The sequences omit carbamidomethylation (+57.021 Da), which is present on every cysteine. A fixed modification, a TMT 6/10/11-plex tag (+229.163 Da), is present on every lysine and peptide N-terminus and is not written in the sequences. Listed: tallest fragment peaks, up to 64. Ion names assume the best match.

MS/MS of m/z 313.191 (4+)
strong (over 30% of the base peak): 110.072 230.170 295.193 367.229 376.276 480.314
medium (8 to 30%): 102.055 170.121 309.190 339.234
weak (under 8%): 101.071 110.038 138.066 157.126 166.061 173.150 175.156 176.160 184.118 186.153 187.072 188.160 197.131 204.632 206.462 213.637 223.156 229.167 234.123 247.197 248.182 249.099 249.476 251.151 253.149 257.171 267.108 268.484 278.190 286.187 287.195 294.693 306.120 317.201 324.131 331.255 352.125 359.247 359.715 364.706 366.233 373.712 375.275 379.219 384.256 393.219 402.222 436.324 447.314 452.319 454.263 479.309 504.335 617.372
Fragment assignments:
| m/z | ion |
|---|---|
| 376.276 | y1 |
| 447.314 | y2 |
| 504.335 | y3 |
| 367.229 | b1 |
| 184.118 | b1 2+ |
| 480.314 | b2 |
| 617.372 | b3 |
| 309.190 | b3 2+ |
| 206.462 | b3 3+ |
| 373.712 | b4 2+ |
| 249.476 | b4 3+ |
| 402.222 | b5 2+ |
| 268.484 | b5 3+ |
| 359.247 | y1-NH3 |
| 364.706 | b4-H2O 2+ |
| 393.219 | b5-H2O 2+ |
| 339.234 | a1 |
| 452.319 | a2 |
| 187.072 | internal EG |
| 223.156 | internal LH-CO |
| 249.099 | internal HE-H2O |
| 251.151 | internal LH |
| 267.108 | internal HE |
| 306.120 | internal HEG-H2O |
| 324.131 | internal HEG |
| 102.055 | immonium E |
| 110.072 | immonium H |
| 230.170 | tag ion |
Plausible peptides:
  HLHEGAK (prob. 0.99)
Modifications: only the fixed ones | Chemical formula: C50[13C]8H94N14[15N]2O14 | Monoisotopic mass: 1248.7344 Da | Intensity explained: 75% | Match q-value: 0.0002 | Measured neutral mass: 1248.735 Da

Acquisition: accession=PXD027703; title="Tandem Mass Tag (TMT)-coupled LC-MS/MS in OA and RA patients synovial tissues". This sample is of Homo sapiens origin. Peptides were generated by digestion with trypsin. Fragmentation was carried out by HCD, with Q Exactive as the instrument.